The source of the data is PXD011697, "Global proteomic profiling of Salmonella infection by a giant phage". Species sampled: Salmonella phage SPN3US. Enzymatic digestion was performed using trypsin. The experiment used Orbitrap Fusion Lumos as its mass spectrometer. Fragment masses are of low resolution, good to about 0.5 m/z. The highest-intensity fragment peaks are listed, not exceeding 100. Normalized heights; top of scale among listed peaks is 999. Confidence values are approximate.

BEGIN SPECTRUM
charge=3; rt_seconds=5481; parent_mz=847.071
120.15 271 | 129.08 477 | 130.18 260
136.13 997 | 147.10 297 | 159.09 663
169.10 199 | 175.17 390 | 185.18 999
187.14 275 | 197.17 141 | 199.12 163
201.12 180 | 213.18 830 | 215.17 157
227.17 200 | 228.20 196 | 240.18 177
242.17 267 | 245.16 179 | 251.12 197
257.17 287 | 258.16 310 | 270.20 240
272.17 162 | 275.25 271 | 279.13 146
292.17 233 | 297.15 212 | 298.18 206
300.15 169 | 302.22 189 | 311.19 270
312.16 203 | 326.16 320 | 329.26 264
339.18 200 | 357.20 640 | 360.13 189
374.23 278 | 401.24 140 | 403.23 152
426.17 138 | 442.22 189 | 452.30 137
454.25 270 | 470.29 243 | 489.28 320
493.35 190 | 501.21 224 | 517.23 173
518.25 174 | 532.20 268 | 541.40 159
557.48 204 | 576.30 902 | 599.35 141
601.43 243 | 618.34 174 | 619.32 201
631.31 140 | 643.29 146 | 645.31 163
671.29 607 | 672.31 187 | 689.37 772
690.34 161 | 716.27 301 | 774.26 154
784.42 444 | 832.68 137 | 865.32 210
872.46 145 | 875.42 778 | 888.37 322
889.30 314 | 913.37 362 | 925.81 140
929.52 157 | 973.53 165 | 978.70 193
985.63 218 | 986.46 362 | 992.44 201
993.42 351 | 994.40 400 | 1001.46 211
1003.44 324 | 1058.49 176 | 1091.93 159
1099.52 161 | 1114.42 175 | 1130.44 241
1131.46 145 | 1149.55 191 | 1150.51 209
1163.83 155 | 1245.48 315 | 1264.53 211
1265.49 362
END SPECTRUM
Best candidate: KVEPFDGDLEDYQQWLSDVQK
Estimated probability: 99%
Modified residues: none | Chemical formula: C114H167N27O39 | Cleavages seen: 15 of 20 | Order not shown by the fragments: K1-E3, F5-D6, G7-D8, Y12-Q13
Peak annotations: 147.10 [y1+ +K], 275.25 [y2+ +Q], 374.23 [y3+ +V], 489.28 [y4+ +D], 245.16 [y4++], 576.30 [y5+ +S], 689.37 [y6+ +L], 875.42 [y7+ +W], 1003.44 [y8+ +Q], 1091.93 [y18++], 357.20 [b3+ +KVE], 454.25 [b4+ +P], 716.27 [b6+ +FD], 888.37 [b8+ +GD], 1001.46 [b9+ +L], 501.21 [b9++], 1130.44 [b10+ +E], 1245.48 [b11+ +D], 925.81 [b15++], 129.08 [y1-H2O+], 257.17 [y2-H2O+], 258.16 [y2-NH3+], 986.46 [y8-NH3+], 339.18 [b3-H2O+], 973.53 [b16-H2O++ or a9+], 120.15 [imm F], 136.13 [imm Y], 159.09 [imm W], 690.34 [y6+ isotope]